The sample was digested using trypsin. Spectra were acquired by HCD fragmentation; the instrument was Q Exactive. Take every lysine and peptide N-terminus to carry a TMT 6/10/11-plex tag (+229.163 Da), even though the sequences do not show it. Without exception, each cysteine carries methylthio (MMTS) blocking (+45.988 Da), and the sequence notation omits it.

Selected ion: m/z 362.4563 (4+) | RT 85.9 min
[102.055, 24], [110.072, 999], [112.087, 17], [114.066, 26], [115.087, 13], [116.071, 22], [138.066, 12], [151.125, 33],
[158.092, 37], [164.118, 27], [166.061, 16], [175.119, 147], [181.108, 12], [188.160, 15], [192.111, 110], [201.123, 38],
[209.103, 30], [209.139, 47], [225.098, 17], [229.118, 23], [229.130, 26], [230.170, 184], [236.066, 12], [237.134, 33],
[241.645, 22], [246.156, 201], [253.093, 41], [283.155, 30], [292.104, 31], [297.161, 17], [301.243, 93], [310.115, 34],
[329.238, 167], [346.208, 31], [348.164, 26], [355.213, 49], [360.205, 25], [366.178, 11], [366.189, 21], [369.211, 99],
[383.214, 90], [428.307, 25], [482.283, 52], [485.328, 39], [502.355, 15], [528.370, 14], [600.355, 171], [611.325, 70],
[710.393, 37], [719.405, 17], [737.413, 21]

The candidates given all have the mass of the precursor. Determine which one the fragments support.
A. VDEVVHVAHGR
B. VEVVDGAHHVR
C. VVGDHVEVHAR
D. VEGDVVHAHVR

The answer is VVGDHVEVHAR, option C.

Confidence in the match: confident, 99%
Assigned peaks: {"immonium E": 102.06, "immonium H": 110.07, "immonium R-NH3": 112.09, "y1-NH3+": 158.09, "y1+": 175.12, "internal HA-CO": 181.11, "y3++": 192.11, "internal VE-CO": 201.12, "internal HA": 209.10, "internal HV-CO": 209.14, "internal DH-CO": 225.10, "internal VE": 229.12, "y2-NH3+": 229.13, "intact tag": 230.17, "internal HV": 237.13, "y4++": 241.65, "y2+": 246.16, "internal DH": 253.09, "y7+++": 283.16, "y5-H2O++": 297.16, "a1+": 301.24, "internal GDH": 310.12, "b1+": 329.24, "internal HVE-H2O": 348.16, "b5-H2O++": 360.21, "internal HVE": 366.18, "y3-NH3+": 366.19, "b5++": 369.21, "y3+": 383.21, "b2+": 428.31, "y4+": 482.28, "b3+": 485.33, "b4+": 600.36, "y5+": 611.33, "y6+": 710.39, "b5-H2O+": 719.41, "b5+": 737.41}